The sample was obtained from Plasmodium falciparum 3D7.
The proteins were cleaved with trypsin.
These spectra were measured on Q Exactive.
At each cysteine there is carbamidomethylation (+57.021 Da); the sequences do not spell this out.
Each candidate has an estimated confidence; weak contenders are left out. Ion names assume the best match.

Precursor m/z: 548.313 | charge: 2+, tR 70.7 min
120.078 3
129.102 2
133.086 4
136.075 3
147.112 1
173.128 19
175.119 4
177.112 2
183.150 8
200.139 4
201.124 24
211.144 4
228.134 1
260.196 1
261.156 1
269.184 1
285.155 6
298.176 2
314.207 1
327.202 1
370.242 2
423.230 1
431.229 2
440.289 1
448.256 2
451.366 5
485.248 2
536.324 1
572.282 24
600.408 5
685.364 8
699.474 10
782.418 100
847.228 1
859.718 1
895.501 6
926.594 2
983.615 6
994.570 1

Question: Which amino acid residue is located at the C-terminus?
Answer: Arginine (R)

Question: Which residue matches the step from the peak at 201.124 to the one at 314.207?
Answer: The residue mass of leucine or isoleucine (L/I) is 113.084, which matches the gap of 113.083.

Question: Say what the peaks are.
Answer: y1 +R at 175.119; y3 +YF at 485.248; y4 +S at 572.282; y5 +I at 685.364; y6 +P at 782.418; y7 +L at 895.501; y7++ at 448.256; b2 +SL at 201.124; b3 +L at 314.207; a2 at 173.128; int LP-CO at 183.150; int LP at 211.144; int PIS at 298.176; Y immonium at 136.075

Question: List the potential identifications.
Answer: SLLPISYFR
Reliability: very strong, 99%